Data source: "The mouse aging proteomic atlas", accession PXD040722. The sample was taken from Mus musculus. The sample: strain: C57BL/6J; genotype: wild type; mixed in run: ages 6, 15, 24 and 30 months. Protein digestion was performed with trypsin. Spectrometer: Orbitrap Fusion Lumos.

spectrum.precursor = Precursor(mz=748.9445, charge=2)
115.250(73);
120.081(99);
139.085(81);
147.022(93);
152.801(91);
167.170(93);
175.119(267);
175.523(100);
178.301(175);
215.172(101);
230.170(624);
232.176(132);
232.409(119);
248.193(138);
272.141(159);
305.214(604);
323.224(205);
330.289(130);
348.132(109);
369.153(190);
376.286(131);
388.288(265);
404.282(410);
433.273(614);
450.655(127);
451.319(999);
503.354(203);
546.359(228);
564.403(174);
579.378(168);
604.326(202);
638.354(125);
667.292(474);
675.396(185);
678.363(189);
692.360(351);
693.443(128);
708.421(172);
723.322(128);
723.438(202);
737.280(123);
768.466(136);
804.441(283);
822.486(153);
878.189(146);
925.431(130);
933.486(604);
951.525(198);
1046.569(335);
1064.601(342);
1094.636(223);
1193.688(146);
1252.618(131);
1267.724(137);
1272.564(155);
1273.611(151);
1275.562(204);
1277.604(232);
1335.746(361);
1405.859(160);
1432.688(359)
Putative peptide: [TMTpro]-QLEEEIK[TMTpro]
Match confidence: 0.95
Next best: none
Modified residues: a TMTpro tag on the N-terminus and a TMTpro tag on K7; Precursor mass error: +0.1 ppm; Precursor neutral mass: 1495.874 Da; Residues the ladder does not order: none
Matched peaks: 305.214 -> cleaved tag, 433.273 -> b(1), 451.319 -> y(1), 546.359 -> b(2), 564.403 -> y(2), 675.396 -> b(3), 693.443 -> y(3), 804.441 -> b(4), 822.486 -> y(4), 933.486 -> b(5), 951.525 -> y(5), 1046.569 -> b(6), 1064.601 -> y(6)